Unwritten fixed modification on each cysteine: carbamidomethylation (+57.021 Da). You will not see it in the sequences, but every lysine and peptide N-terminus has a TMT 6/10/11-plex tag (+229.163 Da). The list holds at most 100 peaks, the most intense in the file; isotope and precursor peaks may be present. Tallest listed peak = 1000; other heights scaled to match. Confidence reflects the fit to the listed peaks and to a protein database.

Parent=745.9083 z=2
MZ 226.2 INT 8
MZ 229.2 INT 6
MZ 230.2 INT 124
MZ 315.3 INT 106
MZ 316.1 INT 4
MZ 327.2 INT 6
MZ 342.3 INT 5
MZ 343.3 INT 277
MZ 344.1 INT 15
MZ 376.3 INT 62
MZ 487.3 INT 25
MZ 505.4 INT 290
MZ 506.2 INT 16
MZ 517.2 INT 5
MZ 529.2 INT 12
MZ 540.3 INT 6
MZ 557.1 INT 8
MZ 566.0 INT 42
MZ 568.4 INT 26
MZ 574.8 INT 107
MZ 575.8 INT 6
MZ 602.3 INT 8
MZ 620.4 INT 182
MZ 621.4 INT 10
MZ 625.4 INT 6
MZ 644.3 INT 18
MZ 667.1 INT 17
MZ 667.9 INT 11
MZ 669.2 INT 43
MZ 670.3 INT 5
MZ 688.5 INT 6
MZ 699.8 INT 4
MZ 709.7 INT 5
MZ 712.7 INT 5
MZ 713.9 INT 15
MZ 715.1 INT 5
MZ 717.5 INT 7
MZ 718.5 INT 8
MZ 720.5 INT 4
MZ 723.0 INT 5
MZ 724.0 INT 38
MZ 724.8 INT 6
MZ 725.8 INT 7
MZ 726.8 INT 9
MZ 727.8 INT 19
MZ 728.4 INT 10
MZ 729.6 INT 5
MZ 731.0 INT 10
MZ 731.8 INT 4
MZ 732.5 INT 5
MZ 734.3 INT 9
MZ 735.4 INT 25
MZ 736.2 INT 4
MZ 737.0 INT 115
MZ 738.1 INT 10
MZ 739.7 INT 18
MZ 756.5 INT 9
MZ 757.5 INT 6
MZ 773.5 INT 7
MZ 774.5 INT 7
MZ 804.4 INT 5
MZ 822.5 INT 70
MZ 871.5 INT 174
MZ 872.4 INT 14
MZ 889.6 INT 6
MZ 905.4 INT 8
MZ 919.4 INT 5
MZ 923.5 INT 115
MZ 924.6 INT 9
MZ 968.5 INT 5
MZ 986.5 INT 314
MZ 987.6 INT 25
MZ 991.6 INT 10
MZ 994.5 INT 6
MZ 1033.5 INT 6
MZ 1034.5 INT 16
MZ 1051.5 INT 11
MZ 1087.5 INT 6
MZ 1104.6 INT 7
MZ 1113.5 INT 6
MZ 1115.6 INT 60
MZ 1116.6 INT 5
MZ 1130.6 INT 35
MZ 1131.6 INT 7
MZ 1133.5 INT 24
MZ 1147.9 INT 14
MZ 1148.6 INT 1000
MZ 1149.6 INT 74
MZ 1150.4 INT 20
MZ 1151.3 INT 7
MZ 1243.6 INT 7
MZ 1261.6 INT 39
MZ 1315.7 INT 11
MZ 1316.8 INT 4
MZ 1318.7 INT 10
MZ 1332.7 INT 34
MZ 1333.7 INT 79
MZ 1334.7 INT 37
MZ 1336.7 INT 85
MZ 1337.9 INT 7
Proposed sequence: LPQTSDDEK
Estimated probability: 99%
Not ruled out: none in contention
Formula: C58[13C]8H109N13[15N]2O23
Calculated mass: 1489.8030 Da
Precursor mass error: -0.6 ppm
Cleavages seen: 7 of 8
Source protein: SRA stem-loop-interacting RNA-binding protein, mitochondrial (SLIRP, Q9GZT3)
Protein's organism: Homo sapiens
Measured neutral mass: 1489.802 Da
Residues whose order the peaks leave open: P2-Q3
Peaks accounted for: 1148.6: y8, 986.5: b7, 505.4: y2, 343.3: b1, 620.4: y3, 871.5: b6, 923.5: y6, 737.0: parent-H2O++, 574.8: y8++, 315.3: a1, 1149.6: y8 isotope, 822.5: y5, 376.3: y1, 1115.6: b8, 566.0: y8-H2O++, 1130.6: y8-H2O, 568.4: b3, 735.4: y4, 487.3: y2-H2O, 987.6: b7 isotope, 506.2: y2 isotope, 872.4: b6 isotope, 621.4: y3 isotope, 924.6: y6 isotope, 1131.6: y8-H2O isotope, 1116.6: b8 isotope

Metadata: organism=Homo sapiens. Sample conditions: fraction: 18. Digestion of the proteins employed trypsin. Data were collected with CID fragmentation on Orbitrap Fusion Lumos. Fragment m/z values are accurate only to about 0.5.